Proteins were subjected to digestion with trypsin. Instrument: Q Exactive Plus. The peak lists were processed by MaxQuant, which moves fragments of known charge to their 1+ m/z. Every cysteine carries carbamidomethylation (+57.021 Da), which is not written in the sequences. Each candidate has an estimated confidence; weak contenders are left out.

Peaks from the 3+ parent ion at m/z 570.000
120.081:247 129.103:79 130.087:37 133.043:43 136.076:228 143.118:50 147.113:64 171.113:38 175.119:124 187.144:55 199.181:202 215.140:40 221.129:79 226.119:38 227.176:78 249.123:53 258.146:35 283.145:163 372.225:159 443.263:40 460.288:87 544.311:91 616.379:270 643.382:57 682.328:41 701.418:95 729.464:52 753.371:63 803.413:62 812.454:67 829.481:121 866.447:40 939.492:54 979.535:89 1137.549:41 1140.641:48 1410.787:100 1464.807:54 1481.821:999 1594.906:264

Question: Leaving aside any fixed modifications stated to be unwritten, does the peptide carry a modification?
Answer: No modifications to list.

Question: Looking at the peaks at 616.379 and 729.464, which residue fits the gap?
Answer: A gap of 113.085 fits leucine or isoleucine (L/I), residue mass 113.084.

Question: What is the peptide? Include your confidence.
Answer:
1) LLANRPENALGVTLAR, 99%

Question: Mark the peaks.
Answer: 143.118 (int(LG-28)); 171.113 (int(LG)); 175.119 (y1); 187.144 (int(TL-28)); 199.181 (a2); 215.140 (int(TL)); 227.176 (b2); 258.146 (int(GVT)); 443.263 (y4-17); 460.288 (y4); 616.379 (y6); 729.464 (y7); 979.535 (b9); 1140.641 (y11); 1410.787 (y13); 1464.807 (y14-17); 1481.821 (y14); 1594.906 (y15)

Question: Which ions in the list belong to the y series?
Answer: y1, y4, y6, y7, y11, y13, y14 and y15.

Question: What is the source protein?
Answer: Bifunctional protein PutA (putA, A0AB37VIL3), residues 1109 to 1124 (not unique: other genes encoding it, 3).

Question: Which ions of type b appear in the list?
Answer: b2 and b9.

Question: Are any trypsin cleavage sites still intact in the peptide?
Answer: None.